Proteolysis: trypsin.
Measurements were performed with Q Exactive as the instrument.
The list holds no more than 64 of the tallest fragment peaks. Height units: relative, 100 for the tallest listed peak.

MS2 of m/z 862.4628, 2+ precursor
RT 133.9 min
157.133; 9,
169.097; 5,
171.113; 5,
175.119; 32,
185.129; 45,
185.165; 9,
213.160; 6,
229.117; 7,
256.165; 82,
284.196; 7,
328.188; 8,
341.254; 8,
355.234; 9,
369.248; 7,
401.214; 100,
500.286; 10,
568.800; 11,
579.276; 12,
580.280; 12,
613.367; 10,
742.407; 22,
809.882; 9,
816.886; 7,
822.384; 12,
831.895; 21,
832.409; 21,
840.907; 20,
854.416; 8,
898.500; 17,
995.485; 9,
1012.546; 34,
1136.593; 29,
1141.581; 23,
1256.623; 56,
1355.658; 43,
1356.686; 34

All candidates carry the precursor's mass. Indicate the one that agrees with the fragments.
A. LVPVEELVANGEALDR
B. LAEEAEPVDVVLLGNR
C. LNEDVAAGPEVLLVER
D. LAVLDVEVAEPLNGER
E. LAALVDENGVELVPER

E
Looking at matched b and y ions, we get 2 for A, 2 for B, 1 for C, 3 for D and 13 for E.

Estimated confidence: 99%
Peaks accounted for: a2 (157.133), y1 (175.119), b2 (185.129), internal LV-CO (185.165), internal LV (213.160), internal VE (229.117), b3 (256.165), internal ALV (284.196), internal LVD (328.188), a4 (341.254), internal AALV (355.234), b4 (369.248), y3 (401.214), y4 (500.286), y5 (613.367), y6 (742.407), y8 (898.500), y9 (1012.546), y10 (1141.581), y11 (1256.623), y12 (1355.658)